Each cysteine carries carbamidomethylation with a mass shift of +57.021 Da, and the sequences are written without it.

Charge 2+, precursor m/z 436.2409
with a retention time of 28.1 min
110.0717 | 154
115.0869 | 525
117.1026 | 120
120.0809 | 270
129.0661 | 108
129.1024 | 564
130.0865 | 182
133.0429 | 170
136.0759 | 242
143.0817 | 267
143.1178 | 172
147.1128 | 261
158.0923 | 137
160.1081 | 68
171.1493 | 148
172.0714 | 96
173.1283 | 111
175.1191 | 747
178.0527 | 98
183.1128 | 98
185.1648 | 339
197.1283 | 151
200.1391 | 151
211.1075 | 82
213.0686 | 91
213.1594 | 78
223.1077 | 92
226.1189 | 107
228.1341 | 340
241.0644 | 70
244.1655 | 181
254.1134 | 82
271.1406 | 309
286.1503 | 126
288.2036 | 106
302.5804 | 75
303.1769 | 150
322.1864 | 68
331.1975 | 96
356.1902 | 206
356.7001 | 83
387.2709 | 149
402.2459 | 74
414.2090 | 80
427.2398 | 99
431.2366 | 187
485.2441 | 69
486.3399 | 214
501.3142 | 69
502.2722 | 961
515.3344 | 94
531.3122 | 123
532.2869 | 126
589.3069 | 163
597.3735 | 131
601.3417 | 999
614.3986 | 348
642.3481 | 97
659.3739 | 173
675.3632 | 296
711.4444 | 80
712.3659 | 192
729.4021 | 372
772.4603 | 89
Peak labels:
y1 175.1191
y2 303.1769
y3 431.2366
y4 502.2722
y5 601.3417
y6 729.4021
b1 143.0817
b2 271.1406
y1-NH3 158.0923
y2-NH3 286.1503
y3-NH3 414.2090
y4-NH3 485.2441
b2-NH3 254.1134
a1 115.0869
p-H2O 2+ 427.2398
int. QV-CO 200.1391
int. QV 228.1341
Proposed peptide: (+43.01)-VQVAQQR (prob. 0.90)
Modifications: carbamylation on the N-terminus; Monoisotopic mass: 870.4672 Da; Intensity explained: 44%; Measured neutral mass: 870.467 Da; Stretches of unproven order: none

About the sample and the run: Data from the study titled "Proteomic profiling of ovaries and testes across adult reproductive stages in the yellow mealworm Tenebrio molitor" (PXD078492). The sample originates from Tenebrio molitor. Recorded for this sample: material: ovary; time: 1 days post-eclosion. The proteins had been digested by trypsin. Recorded with HCD fragmentation (instrument: Q Exactive HF).